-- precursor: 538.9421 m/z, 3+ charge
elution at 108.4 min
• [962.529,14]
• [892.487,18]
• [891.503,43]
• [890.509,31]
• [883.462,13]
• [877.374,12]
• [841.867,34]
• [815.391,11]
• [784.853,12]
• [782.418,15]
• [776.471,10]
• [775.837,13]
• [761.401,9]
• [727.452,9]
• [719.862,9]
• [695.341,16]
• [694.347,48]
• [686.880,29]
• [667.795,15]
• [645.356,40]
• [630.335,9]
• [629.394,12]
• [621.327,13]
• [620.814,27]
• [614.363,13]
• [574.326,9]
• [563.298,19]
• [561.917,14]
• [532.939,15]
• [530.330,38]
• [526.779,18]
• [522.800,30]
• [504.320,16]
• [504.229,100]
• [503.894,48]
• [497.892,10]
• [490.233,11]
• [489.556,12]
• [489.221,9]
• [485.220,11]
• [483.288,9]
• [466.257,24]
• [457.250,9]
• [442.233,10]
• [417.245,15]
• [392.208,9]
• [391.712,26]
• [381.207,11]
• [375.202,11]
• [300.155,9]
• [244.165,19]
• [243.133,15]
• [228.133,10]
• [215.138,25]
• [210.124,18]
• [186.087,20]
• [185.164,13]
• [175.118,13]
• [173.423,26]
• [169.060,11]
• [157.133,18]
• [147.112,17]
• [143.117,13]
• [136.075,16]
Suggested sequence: (fo)-AKFDELTHDLIER
Chance of being right: 75%
Could also be: AK(fo)FDELTHDLIER 10%; other 15%
Marked peaks (best match): 175.118: y1; 210.124: b2-H2O; 228.133: b2; 375.202: b3; 391.712: y6++; 417.245: y3; 442.233: y7++; 490.233: b4; 530.330: y4; 532.939: parent-H2O+++; 563.298: y9++; 620.814: y10++; 645.356: y5; 694.347: y11++; 782.418: y6; 815.391: b7-H2O; 883.462: y7

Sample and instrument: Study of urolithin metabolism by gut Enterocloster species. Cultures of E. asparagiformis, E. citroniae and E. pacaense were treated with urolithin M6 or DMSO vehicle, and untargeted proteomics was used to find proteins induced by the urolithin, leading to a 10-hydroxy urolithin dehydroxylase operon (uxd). Digestion: trypsin. The instrument used was Orbitrap Fusion.